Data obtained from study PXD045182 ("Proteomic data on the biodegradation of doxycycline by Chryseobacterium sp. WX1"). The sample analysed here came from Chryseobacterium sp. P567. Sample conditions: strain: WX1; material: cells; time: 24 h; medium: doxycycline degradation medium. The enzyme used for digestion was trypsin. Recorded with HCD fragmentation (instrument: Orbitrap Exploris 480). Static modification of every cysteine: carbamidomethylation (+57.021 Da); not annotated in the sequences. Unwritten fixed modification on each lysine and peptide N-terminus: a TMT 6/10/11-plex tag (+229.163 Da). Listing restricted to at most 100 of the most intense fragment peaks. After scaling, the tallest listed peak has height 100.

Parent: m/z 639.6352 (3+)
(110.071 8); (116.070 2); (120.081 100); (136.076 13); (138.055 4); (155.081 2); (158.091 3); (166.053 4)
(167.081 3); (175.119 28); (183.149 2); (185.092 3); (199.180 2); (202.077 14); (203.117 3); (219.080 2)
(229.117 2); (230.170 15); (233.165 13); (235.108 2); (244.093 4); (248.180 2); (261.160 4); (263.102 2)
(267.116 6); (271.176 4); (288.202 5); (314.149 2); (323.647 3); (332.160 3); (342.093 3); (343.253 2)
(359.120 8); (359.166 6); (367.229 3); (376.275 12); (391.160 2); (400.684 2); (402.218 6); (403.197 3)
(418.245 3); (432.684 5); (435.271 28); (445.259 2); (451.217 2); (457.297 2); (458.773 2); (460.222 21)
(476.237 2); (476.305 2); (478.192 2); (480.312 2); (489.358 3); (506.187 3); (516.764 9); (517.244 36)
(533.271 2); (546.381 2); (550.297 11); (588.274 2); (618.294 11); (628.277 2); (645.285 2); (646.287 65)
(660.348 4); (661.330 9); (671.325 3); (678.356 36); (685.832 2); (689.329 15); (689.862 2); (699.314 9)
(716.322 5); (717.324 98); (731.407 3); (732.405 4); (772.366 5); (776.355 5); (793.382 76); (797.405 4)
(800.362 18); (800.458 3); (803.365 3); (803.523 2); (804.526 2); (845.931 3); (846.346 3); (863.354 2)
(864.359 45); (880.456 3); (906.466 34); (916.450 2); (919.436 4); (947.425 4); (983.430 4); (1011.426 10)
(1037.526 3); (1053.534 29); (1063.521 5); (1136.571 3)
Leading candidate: GDDEAM(ox)FIDQDFLR
Reliability: 0.99
PTMs: oxidation on M6
Theoretical neutral mass: 1915.8825 Da
Precursor mass error: +0.7 ppm
Matched intensity: 77%
Cleavages seen: 12 of 13
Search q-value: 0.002
Protein match: Lysine--tRNA ligase (lysS, A0AAD0YZA9)
Protein positions: 442-455
Observed mass: 1915.884 Da
What each peak is: imm. F = 120.081 | b5 = 717.324 | y6 = 793.382 | b4 = 646.287 | b6 = 864.359 | b3 = 517.244 | y5 = 678.356 | y7 = 906.466 | y8 = 1053.534 | y1 = 175.119 | y3 = 435.271 | b6-64 = 800.362 | tag ion = 230.170 | a5 = 689.329 | internal FI-28 = 233.165 | a4 = 618.294 | y4 = 550.297 | b7 = 1011.426 | y5-17 = 661.330 | b5-18 = 699.314 | internal DQD = 359.120 | b2 = 402.218 | y2 = 288.202 | y6-17 = 776.355 | internal DQ = 244.093 | y2-17 = 271.176 | b7-64 = 947.425 | a7 = 983.430 | y5-18 = 660.348 | internal FI = 261.160 | y9-64 = 1136.571 | b6-18 = 846.346 | y3-17 = 418.245 | y1-17 = 158.091 | internal DQDF = 506.187 | internal AM(ox) = 219.080 | internal QDF = 391.160 | internal DF = 263.102 | b4-18 = 628.277 | y4-17 = 533.271 | internal ID = 229.117 | internal DF-28 = 235.108